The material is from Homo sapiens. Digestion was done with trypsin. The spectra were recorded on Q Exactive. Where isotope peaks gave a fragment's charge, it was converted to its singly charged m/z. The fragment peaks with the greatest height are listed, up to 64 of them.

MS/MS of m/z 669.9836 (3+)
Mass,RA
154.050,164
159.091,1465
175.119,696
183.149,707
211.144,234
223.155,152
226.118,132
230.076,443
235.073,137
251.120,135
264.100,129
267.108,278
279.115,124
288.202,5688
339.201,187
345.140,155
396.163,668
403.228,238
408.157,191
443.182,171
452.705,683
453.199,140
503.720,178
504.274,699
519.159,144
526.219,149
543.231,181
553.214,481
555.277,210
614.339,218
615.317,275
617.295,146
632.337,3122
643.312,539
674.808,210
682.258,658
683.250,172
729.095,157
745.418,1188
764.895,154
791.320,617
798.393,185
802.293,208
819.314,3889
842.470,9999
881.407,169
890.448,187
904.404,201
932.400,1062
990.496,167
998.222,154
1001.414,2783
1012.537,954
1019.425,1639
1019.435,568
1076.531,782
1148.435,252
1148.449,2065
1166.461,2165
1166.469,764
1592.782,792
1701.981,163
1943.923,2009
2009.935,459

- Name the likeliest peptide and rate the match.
  DNWHEHISM(+15.99)PLQTDLR (99%)

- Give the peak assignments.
  175.119 [y1], 288.202 [y2], 403.228 [y3], 504.274 [y4], 632.337 [y5], 745.418 [y6], 842.470 [y7], 1076.531 [y9], 1592.782 [y13], 230.076 [b2], 553.214 [b4], 682.258 [b5], 819.314 [b6], 932.400 [b7], 1019.435 [b8], 1166.469 [b9], 1012.537 [y9-CH4SO], 802.293 [b6-NH3], 1001.414 [b8-H2O], 1148.449 [b9-H2O], 791.320 [a6], 904.404 [a7], 183.149 [internal-PL-CO], 211.144 [internal-PL], 235.073 [internal-SM(+15.99)], 267.108 [internal-HE], 339.201 [internal-PLQ], 345.140 [internal-QTD], 555.277 [internal-PLQTD], 159.091 [imm W]